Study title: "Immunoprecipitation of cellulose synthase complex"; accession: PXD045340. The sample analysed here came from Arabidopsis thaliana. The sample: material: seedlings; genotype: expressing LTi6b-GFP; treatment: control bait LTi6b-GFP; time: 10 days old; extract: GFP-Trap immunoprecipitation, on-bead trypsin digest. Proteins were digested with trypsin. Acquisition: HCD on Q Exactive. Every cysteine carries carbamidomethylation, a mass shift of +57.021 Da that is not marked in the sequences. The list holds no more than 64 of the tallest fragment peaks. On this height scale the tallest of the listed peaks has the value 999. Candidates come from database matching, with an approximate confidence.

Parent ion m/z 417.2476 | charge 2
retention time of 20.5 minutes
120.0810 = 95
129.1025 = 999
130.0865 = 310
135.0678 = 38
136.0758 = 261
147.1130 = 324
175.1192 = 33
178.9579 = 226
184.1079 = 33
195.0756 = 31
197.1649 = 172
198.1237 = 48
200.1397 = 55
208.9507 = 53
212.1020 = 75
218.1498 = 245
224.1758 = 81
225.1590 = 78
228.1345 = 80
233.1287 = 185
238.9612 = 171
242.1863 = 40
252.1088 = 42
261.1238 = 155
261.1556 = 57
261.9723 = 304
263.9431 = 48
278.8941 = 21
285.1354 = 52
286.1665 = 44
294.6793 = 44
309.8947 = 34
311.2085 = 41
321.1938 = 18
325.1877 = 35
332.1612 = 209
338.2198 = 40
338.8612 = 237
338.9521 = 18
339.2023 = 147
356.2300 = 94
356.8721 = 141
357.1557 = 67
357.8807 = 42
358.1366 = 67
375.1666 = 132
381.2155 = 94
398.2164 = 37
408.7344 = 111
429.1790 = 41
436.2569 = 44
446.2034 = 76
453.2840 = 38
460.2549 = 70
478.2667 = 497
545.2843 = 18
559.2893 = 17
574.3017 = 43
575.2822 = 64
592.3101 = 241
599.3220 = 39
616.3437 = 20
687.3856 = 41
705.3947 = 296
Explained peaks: 129.1025 y1-H2O; 478.2667 y4; 147.1130 y1; 130.0865 y1-NH3; 705.3947 y6; 136.0758 imm Y; 218.1498 y2; 592.3101 y5; 332.1612 internal PYA; 233.1287 internal PY-CO; 261.1238 internal PY; 339.2023 b3-NH3; 375.1666 internal NPY; 408.7344 p-NH3(2+); 356.2300 b3; 381.2155 y3; 224.1758 b2-H2O; 228.1345 internal LN; 225.1590 b2-NH3; 446.2034 internal NPYA; 212.1020 internal NP; 460.2549 y4-H2O; 575.2822 y5-NH3; 200.1397 y2-H2O; 436.2569 b4-NH3; 687.3856 b6; 338.2198 b3-H2O; 242.1863 b2; 599.3220 b5-NH3; 453.2840 b4; 325.1877 internal LNP; 184.1079 internal NP-CO; 616.3437 b5
Interpretation: KLNPYAK (prob. 0.99)
Formula: C39H64N10O10; Error: -0.0 ppm; Bond coverage: 6 of 6; Precursor neutral mass: 832.481 Da; Order taken from the database: none